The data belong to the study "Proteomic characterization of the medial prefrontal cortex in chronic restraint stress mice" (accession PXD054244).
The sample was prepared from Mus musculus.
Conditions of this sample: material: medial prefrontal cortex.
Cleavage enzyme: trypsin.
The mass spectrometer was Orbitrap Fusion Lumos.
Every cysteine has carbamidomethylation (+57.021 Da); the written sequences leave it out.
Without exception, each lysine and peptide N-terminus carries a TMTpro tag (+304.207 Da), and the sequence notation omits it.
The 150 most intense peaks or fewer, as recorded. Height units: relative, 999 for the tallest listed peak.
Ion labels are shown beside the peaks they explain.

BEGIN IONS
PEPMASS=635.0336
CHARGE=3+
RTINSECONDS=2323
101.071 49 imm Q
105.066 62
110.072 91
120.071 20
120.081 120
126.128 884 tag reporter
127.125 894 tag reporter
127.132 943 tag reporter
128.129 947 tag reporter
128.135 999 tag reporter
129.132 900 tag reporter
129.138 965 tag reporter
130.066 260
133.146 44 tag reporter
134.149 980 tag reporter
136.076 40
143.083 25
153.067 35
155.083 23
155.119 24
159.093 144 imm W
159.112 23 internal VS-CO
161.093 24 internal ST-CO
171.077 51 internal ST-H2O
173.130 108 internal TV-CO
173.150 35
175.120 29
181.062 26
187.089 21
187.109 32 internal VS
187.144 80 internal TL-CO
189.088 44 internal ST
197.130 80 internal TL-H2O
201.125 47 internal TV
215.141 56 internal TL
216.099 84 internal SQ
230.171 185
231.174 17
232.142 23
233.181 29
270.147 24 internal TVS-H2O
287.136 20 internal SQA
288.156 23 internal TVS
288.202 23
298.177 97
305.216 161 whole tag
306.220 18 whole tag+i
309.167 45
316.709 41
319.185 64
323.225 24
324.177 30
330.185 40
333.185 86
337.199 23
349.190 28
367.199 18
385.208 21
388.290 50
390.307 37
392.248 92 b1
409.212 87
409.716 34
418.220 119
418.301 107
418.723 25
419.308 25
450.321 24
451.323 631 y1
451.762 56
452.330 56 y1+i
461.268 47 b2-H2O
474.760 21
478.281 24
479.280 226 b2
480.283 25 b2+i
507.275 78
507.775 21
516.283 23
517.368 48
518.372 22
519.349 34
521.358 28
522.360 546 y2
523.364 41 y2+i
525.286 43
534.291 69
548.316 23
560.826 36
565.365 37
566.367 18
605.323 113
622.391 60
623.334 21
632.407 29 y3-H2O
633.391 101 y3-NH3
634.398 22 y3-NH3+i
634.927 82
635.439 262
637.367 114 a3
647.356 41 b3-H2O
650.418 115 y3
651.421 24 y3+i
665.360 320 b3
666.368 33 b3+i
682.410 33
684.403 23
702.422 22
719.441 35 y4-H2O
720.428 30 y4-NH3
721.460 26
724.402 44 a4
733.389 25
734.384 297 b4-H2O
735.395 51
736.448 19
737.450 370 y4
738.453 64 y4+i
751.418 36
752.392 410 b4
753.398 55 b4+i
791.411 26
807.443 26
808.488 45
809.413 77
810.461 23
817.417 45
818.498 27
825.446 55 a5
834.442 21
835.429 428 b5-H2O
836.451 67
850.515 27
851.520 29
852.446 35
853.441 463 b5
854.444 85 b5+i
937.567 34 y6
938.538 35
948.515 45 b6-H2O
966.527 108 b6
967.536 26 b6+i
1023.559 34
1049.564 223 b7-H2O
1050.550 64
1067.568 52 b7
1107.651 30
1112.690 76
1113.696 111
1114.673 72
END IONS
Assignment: SSWSTLTVSQAK
Assignment confidence: almost certain, 99%
Alternative assignments: none
Modified residues: only the fixed ones | Molecular formula: C72[13C]14H141N17[15N]4O26 | Share of listed intensity explained: 76% | Bonds covered: 11 of 11 | Protein match: Disks large-associated protein 2 (Dlgap2, Q8BJ42) | Protein's organism: Mus musculus | Measured neutral mass: 1902.079 Da